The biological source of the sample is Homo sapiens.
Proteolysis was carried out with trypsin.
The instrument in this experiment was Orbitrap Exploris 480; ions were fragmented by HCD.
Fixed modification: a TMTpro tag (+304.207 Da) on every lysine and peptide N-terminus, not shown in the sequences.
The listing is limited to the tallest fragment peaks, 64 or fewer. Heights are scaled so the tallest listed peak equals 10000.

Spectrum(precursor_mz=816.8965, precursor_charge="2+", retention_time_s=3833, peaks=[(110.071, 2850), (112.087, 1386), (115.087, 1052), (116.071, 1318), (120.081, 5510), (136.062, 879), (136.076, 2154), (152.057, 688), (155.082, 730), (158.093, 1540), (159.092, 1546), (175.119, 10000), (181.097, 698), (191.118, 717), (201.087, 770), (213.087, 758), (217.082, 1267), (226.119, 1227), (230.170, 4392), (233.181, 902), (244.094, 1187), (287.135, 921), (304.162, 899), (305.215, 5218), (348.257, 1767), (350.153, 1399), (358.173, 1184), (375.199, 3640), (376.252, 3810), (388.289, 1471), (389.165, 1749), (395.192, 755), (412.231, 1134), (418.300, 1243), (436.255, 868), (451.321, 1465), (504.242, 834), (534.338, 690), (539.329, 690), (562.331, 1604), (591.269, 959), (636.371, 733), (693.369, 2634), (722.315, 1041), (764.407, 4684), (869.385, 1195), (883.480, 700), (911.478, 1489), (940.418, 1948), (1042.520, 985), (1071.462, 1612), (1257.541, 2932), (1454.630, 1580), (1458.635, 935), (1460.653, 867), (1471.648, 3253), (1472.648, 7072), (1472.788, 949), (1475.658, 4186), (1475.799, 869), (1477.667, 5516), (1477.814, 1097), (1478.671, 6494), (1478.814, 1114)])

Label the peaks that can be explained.
| m/z | ion |
|---|---|
| 175.119 | y1 +R |
| 304.162 | y2 +E |
| 375.199 | y3 +A |
| 504.242 | y4 +E |
| 591.269 | y5 +S |
| 722.315 | y6 +M |
| 869.385 | y7 +F |
| 940.418 | y8 +A |
| 1071.462 | y9 +M |
| 1257.541 | y10 +W |
| 376.252 | b1 +A |
| 562.331 | b2 +W |
| 693.369 | b3 +M |
| 764.407 | b4 +A |
| 911.478 | b5 +F |
| 1042.520 | b6 +M |
| 158.093 | y1-NH3 |
| 287.135 | y2-NH3 |
| 358.173 | y3-NH3 |
| 348.257 | a1 |
| 534.338 | a2 |
| 883.480 | a5 |
| 201.087 | internal-EA |
| 217.082 | internal-SE |
| 350.153 | internal-MAF |
| 389.165 | internal-WMA |
| 112.087 | immonium R-NH3 |
| 120.081 | immonium F |
| 159.092 | immonium W |
| 305.215 | tag ion |

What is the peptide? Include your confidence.
AWMAFMSEAER - firm, 99%

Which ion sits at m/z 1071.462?
The annotation at m/z 1071.462 is y9, which stands for the last 9 residues (MAFMSEAER), charge 1+.